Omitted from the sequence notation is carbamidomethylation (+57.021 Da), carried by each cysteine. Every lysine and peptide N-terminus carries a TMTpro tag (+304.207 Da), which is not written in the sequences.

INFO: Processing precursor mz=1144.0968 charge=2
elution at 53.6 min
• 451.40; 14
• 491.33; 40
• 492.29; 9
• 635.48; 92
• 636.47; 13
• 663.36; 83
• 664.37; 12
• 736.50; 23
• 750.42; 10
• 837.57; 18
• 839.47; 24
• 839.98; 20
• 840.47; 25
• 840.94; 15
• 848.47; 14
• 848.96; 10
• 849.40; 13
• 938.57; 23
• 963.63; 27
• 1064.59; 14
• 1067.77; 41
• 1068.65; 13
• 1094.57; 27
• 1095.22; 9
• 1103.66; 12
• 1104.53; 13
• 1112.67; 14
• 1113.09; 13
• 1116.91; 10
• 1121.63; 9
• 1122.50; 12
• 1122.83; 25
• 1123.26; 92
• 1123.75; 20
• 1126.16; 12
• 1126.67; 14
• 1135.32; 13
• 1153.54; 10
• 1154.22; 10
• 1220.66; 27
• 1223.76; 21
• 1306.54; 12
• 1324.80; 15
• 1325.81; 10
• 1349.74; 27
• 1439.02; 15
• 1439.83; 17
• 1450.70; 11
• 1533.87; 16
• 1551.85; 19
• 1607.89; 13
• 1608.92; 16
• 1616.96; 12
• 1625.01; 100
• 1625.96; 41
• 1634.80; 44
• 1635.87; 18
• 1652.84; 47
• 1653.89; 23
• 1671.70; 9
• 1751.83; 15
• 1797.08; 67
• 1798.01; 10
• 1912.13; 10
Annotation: y(1)+ = 451.40 | b(2)+ = 491.33 | b(2)+ 13C = 492.29 | y(3)+ = 635.48 | y(3)+ 13C = 636.47 | b(4)+ = 663.36 | b(4)+ 13C = 664.37 | y(4)+ = 736.50 | b(5)+ = 750.42 | y(5)+ = 837.57 | y(6)+ = 938.57 | b(7)+ = 963.63 | b(8)+ = 1064.59 | y(7)+ = 1067.77 | y(7)+ 13C = 1068.65 | b(9)-H2O+ = 1103.66 | b(9)-NH3+ = 1104.53 | b(9)+ = 1121.63 | parent-H2O++ = 1135.32 | b(10)+ = 1220.66 | y(9)+ = 1223.76 | y(10)+ = 1324.80 | y(10)+ 13C = 1325.81 | b(11)+ = 1349.74 | b(12)+ = 1450.70 | b(13)-H2O+ = 1533.87 | b(13)+ = 1551.85 | y(13)-NH3+ = 1607.89 | y(13)-NH3+ 13C = 1608.92 | y(13)+ = 1625.01 | y(13)+ 13C = 1625.96 | b(14)-H2O+ = 1634.80 | b(14)+ = 1652.84 | b(14)+ 13C = 1653.89 | y(15)+ = 1797.08 | y(15)+ 13C = 1798.01 | y(16)+ = 1912.13
Ranked matches:
1) ADGN[+0.9840]SVNTGVETTTPSK (0.95)
Calculated monoisotopic mass: 2286.1836 Da; Precursor error: -2.0 ppm; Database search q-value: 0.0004; Precursor neutral mass: 2286.179 Da; Order taken from the database: G3-N4, V6-N7, P15-S16

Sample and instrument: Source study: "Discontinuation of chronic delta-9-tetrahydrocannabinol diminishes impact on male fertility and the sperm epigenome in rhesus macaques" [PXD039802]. The sample comes from Macaca mulatta. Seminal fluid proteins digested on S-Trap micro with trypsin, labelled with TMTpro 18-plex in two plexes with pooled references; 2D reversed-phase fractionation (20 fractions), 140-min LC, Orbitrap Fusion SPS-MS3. Experimental condition: run type: fraction series; material: seminal fluid; mixed conditions: pre-THC, moderate THC, heavy THC and post-discontinuation samples plus pooled reference. Enzyme: trypsin. The spectra were recorded on Orbitrap Fusion. Fragment m/z values are accurate only to about 0.5.